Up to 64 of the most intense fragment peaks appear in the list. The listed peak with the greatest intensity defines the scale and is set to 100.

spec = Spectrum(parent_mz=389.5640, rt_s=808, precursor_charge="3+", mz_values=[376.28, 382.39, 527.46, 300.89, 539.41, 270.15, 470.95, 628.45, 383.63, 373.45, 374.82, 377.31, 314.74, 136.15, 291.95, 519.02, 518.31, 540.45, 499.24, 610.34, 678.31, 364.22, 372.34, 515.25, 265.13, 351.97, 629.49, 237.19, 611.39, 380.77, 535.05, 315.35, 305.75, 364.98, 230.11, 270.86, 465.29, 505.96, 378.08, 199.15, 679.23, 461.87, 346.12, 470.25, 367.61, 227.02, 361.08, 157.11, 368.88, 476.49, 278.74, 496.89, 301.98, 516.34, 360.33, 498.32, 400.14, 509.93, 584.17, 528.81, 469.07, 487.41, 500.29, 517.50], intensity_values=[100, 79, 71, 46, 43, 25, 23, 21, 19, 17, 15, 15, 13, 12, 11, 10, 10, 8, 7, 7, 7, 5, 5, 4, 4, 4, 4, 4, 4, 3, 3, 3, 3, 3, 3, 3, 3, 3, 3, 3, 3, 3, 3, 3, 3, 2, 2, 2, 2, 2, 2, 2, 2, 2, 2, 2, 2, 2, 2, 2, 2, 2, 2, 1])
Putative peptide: ILHTYYK(+229.16)
Probability correct: 0.99
Calculated mass: 1165.6698 Da | Precursor error: +0.3 ppm | Precursor neutral mass: 1165.670 Da | Order not fixed by the main ion series: none
Fragment annotation:
376.28	y1+
527.46	y6++
539.41	y2+
270.15	y2++
470.95	y5++
628.45	b5+
377.31	y1+ isotope
314.74	b5++
136.15	Y immonium
518.31	y6-H2O++
540.45	y2+ isotope
364.22	b3+
629.49	b5+ isotope
465.29	b4+

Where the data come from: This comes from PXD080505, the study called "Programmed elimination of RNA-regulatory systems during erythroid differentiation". Species listed for the study: Homo sapiens and Mus musculus. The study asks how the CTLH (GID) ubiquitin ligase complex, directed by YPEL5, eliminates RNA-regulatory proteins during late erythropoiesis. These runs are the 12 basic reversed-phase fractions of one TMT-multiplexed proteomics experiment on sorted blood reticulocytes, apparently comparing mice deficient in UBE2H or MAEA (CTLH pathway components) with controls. For digestion, trypsin was used. Tandem mass spectra were obtained by CID. Fragments were measured at unit resolution, so match them within 0.5 m/z.